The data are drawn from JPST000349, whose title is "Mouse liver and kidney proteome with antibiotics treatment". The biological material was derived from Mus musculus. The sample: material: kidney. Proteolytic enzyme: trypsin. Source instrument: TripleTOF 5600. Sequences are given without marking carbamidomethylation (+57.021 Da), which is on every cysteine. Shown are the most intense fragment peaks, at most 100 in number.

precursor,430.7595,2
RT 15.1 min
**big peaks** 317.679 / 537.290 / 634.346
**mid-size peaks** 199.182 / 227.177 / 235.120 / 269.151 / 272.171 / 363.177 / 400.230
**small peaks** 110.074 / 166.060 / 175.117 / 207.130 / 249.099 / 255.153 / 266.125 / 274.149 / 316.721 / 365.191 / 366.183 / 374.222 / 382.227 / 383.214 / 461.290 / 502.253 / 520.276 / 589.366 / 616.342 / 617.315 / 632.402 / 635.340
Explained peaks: 175.117 -> y1 +R, 272.171 -> y2 +P, 400.230 -> y3 +Q, 537.290 -> y4 +H, 269.151 -> y4++, 634.346 -> y5 +P, 317.679 -> y5++, 374.222 -> y6++ +L, 227.177 -> b2 +LL, 461.290 -> b4 +PH, 520.276 -> y4-NH3, 617.315 -> y5-NH3, 199.182 -> a2, 235.120 -> int PH, 266.125 -> int HQ, 363.177 -> int PHQ, 110.074 -> immonium H
Shortlist:
#1 LLPHQPR - 99%
PTMs: none | Elemental formula: C39H65N13O9 | Monoisotopic mass: 859.5028 Da | Precursor error: +1.9 ppm | Share of listed intensity explained: 92% | Cleavages seen: 6 of 6 | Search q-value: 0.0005 | From protein: Na(+)/H(+) exchange regulatory cofactor NHE-RF3 (Pdzk1, Q9JIL4) | Organism: Mus musculus | Neutral mass: 859.504 Da